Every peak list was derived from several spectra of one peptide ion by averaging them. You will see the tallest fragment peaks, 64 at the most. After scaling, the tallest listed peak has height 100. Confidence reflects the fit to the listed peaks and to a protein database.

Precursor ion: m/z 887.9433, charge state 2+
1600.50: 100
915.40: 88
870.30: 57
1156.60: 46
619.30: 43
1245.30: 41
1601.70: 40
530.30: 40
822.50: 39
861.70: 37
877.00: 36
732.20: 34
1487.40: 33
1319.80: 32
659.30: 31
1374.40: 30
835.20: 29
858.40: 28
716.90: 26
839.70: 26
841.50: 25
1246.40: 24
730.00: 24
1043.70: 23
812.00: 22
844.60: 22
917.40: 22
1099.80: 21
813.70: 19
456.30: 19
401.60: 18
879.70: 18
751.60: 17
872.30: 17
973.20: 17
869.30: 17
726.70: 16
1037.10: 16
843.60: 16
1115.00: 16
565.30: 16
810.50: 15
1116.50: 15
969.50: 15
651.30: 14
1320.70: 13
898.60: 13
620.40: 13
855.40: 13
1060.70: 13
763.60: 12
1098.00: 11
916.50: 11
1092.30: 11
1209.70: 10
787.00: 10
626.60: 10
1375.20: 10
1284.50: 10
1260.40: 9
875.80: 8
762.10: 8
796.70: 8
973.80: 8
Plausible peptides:
#1 E(pyro)C(cam)ALYLQGQAEELLR: firm
Mods: cyclisation to pyroglutamate on E1 and carbamidomethylation on C2 | Calculated monoisotopic mass: 1773.8720 Da | Share of listed intensity explained: 50% | Cleavages seen: 11 of 14 | From protein: Vigilin 1 (vgl1, O59810) | Species: Schizosaccharomyces pombe | Residues whose order the peaks leave open: E1-A3, Q9-A10
Peak assignments:
- y4+, 530.30
- y5+ +E, 659.30
- y7+ +QA, 858.40
- y8+ +G, 915.40
- y9+ +Q, 1043.70
- y10+ +L, 1156.60
- y11+ +Y, 1319.80
- y12++ +L, 716.90
- b4+, 456.30
- b5+ +Y, 619.30
- b6+ +L, 732.20
- b8+ +QG, 917.40
- b10+ +QA, 1116.50
- b11+ +E, 1245.30
- b12+ +E, 1374.40
- b13+ +L, 1487.40
- b14+ +L, 1600.50
- b5+ isotope, 620.40
- y8+ isotope, 916.50
- b11+ isotope, 1246.40
- y11+ isotope, 1320.70
- b14+ isotope, 1601.70

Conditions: The biological material was derived from Schizosaccharomyces pombe. The data were collected using CID fragmentation. Low-resolution MS/MS; allow 0.5 m/z on fragment masses.